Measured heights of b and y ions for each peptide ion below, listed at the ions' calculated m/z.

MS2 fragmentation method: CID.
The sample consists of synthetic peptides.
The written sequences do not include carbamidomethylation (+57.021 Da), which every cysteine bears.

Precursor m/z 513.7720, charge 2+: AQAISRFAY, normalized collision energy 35
182.08 51 y1
200.10 40 b2
253.12 12 y2
271.14 42 b3
278.65 7 y4(2+)
314.18 1 b6(2+)
322.16 1 y5(2+)
384.22 19 b4
387.72 7 b7(2+)
400.19 11 y3
414.22 26 y7(2+)
423.24 81 b8(2+)
471.26 7 b5
478.25 36 y8(2+)
556.29 14 y4
627.36 12 b6
643.32 58 y5
756.40 44 y6
774.43 14 b7
827.44 100 y7
845.46 67 b8

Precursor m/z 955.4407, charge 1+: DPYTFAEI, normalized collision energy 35
376.15 2 b3
477.20 5 b4
479.25 1 y4
580.30 8 y5
624.27 9 b5
695.30 50 b6
743.36 1 y6
824.35 100 b7

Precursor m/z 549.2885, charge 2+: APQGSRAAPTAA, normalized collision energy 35
169.10 2 b2
262.14 3 y3
297.16 3 b3
354.18 1 b4
359.19 58 y4
370.20 3 b8(2+)
372.70 1 y8(2+)
418.72 5 b9(2+)
430.23 7 y5
441.21 3 b5
465.24 12 y10(2+)
469.25 35 b10(2+)
501.27 7 y6
504.76 85 b11(2+)
513.77 45 y11(2+)
597.31 5 b6
657.37 2 y7
668.35 9 b7
739.38 100 b8
744.40 4 y8
801.42 16 y9
836.44 2 b9
929.48 9 y10
937.48 5 b10
1008.52 1 b11

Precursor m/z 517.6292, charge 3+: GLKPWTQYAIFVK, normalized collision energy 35
171.11 9 b2
289.19 2 y5(2+)
291.67 1 b5(2+)
299.21 7 b3
342.20 9 b6(2+)
370.72 25 y6(2+)
393.25 14 y3
406.23 33 b7(2+)
434.75 15 y7(2+)
485.27 7 y8(2+)
487.76 27 b8(2+)
506.33 48 y4
523.28 1 b9(2+)
577.37 47 y5
578.31 15 y9(2+)
579.82 8 b10(2+)
582.34 9 b5
626.84 28 y10(2+)
653.35 4 b11(2+)
683.39 20 b6
690.89 100 y11(2+)
702.89 22 b12(2+)
740.43 83 y6
747.43 2 y12(2+)
811.45 12 b7
868.49 11 y7
974.51 1 b8